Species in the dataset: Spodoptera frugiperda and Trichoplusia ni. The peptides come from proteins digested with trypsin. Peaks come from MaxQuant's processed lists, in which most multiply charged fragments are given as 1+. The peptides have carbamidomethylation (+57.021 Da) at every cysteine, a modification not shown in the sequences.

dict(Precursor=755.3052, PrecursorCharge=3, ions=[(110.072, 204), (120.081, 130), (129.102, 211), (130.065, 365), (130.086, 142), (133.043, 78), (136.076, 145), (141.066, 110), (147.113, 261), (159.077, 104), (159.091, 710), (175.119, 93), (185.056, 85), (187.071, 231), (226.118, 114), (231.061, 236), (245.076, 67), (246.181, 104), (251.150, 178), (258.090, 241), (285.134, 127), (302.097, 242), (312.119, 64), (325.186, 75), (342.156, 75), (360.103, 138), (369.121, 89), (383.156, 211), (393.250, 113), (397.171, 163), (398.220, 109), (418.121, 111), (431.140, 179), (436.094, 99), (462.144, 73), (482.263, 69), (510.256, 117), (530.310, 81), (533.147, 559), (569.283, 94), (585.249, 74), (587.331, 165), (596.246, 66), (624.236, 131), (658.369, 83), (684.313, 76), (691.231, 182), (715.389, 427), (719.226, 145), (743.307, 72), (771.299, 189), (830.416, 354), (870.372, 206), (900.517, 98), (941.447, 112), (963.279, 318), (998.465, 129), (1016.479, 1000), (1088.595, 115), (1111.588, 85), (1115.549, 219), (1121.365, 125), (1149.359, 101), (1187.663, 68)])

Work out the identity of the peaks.
147.113 -> y1 +K, 246.181 -> y2 +V, 393.250 -> y3 +F, 530.310 -> y4 +H, 587.331 -> y5 +G, 658.369 -> y6 +A, 715.389 -> y7 +G, 830.416 -> y8 +D, 1016.479 -> y10 +GE, 1115.549 -> y11 +V, 187.071 -> b2 +AN[Deamidated], 302.097 -> b3 +D, 431.140 -> b4 +E, 963.279 -> b8, 1149.359 -> b9 +W, 129.102 -> y1-H2O, 130.086 -> y1-NH3, 941.447 -> y9-H2O, 998.465 -> y10-H2O, 159.077 -> a2, 1121.365 -> a9, 231.061 -> int. N[Deamidated]D, 245.076 -> int. DE, 258.090 -> int. PC, 285.134 -> int. HF, 342.156 -> int. GHF, 360.103 -> int. N[Deamidated]DE, 418.121 -> int. PCC, 436.094 -> int. CCD, 462.144 -> int. CDW, 533.147 -> int. PCCD, 719.226 -> int. PCCDW, 110.072 -> imm H, 120.081 -> imm F, 133.043 -> imm C(cam), 159.091 -> imm W

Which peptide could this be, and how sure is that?
AN[Deamidated]DEPCCDWVGEDGAGHFVK
Reliability: 0.98
Alternatives: none in contention